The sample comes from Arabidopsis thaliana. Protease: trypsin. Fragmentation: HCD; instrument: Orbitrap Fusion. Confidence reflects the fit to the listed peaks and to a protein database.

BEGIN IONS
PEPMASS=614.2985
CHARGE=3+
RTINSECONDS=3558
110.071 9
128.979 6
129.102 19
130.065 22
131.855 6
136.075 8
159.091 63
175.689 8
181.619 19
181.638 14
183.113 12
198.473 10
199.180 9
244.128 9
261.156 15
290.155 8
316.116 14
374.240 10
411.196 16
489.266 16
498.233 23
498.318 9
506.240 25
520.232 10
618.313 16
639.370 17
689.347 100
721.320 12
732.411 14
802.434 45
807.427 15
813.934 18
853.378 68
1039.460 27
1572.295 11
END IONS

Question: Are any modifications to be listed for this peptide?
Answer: Modifications to report: none.

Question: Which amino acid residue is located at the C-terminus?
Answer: Lysine, i.e. K.

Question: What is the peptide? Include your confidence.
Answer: TTAHSPSGNWLAEDLNK (confidence 99%)

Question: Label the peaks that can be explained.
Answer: y2 at 261.156 | y3 at 374.240 | y4 at 489.266 | y5 at 618.313 | y6 at 689.347 | y7 at 802.434 | b4 at 411.196 | b5 at 498.233 | b9 at 853.378 | b10 at 1039.460 | b10^2 at 520.232 | y1-18 at 129.102 | y2-17 at 244.128 | b8-18 at 721.320 | internal AED at 316.116 | immonium H at 110.071 | immonium W at 159.091

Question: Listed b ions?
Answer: b4, b5, b9 and b10.

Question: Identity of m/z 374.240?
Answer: m/z 374.240 is assigned as y3, that is, the last 3 residues (LNK), charge 1+.

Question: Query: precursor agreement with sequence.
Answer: Calc. m/z 614.2990, error -0.8 ppm.

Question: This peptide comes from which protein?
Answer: Protein NRT1/ PTR FAMILY 2.10 (NPF2.10, Q944G5), residues 561 to 577; number of other genes with the same peptide: 1.